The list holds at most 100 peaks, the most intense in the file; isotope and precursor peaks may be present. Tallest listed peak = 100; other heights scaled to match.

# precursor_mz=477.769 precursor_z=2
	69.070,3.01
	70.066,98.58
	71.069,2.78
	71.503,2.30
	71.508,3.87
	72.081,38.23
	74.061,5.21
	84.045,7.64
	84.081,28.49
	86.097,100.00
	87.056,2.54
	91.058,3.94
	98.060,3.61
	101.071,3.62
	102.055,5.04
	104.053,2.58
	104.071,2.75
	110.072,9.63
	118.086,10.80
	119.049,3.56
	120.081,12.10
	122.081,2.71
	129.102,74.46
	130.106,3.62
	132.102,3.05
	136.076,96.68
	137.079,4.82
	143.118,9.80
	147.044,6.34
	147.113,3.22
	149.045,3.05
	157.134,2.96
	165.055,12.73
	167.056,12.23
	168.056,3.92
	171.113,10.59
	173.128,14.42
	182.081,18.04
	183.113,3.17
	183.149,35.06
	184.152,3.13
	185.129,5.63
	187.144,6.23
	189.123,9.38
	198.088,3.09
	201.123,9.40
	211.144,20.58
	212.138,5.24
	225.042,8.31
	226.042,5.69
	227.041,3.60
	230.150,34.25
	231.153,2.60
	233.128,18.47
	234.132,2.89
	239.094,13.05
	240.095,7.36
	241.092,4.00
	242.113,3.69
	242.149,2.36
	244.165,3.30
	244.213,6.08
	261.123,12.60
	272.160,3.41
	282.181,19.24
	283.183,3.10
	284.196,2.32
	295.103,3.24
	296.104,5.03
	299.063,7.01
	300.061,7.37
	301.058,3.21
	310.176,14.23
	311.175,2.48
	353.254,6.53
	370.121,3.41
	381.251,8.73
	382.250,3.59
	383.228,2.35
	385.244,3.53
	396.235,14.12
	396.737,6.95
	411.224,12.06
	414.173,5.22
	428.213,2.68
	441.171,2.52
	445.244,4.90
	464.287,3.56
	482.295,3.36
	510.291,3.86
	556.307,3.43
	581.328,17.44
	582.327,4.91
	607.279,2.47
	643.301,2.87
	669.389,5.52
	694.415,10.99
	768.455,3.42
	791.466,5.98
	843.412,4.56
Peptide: YPLAVTKY - very strong
Calculated monoisotopic mass: 953.5222 Da; Matched intensity: 67%; Cleavages seen: 7 of 7; From protein: Diamine oxidase [copper-containing] (AOC1, P19801); Residues: 620-627; Residues whose order the peaks leave open: none
Fragment matches: 86.097 imm(L/I) | 70.066 imm(P) | 136.076 imm(Y) | 72.081 imm(V) | 183.149 int PL-CO | 230.150 int TK | 84.081 imm(K-NH3) | 211.144 int PL | 282.181 int PLA | 233.128 a(2) | 182.081 y(1) | 581.328 y(5) | 173.128 int VT-CO | 310.176 y(2) | 396.235 y(7)²⁺ | 261.123 b(2) | 411.224 y(3) | 694.415 y(6) | 171.113 int AV | 143.118 int AV-CO | 201.123 int VT | 381.251 int PLAV | 396.737 y(7)²⁺ iso1 | 791.466 y(7) | 185.129 int LA | 212.138 int TK-H2O | 74.061 imm(T) | 582.327 y(5) iso1 | 445.244 b(4) | 137.079 imm(Y) iso1 | 510.291 y(4) | 385.244 int LAVT | 272.160 int AVT | 482.295 int PLAVT | 183.113 int VT-H2O | 184.152 int PL-CO iso1 | 283.183 int PLA iso1 | 157.134 int LA-CO | 234.132 a(2) iso1 | 71.069 imm(P) iso1 | 231.153 int TK iso1 | 284.196 int LAV

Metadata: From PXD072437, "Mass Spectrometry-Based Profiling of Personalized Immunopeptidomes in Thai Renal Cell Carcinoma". Sample: Homo sapiens. Immunopeptidomes of renal cell carcinoma tumours from 13 patients were profiled to find tumour-specific HLA class I ligands and neoantigens. Patient exome sequencing gave personalised protein databases. Peptides were identified by database search and de novo sequencing, and each tumour's peptides were fractionated and run as a fraction series. Tissue pulverised and lysed; HLA class I complexes immunopurified with W6/32 antibody on Protein G; peptides eluted in 10% acetic acid; offline RP-HPLC into 11 pooled fractions; nano LC-MS/MS on Q Exactive, label-free. Experimental condition: material: kidney tumour tissue; clinical group: renal cell carcinoma; extract: HLA class I immunopeptides (W6/32 immunoprecipitation); fraction: 2. Enzyme: none (no digestion step). Measurements were performed with Q Exactive HF as the instrument.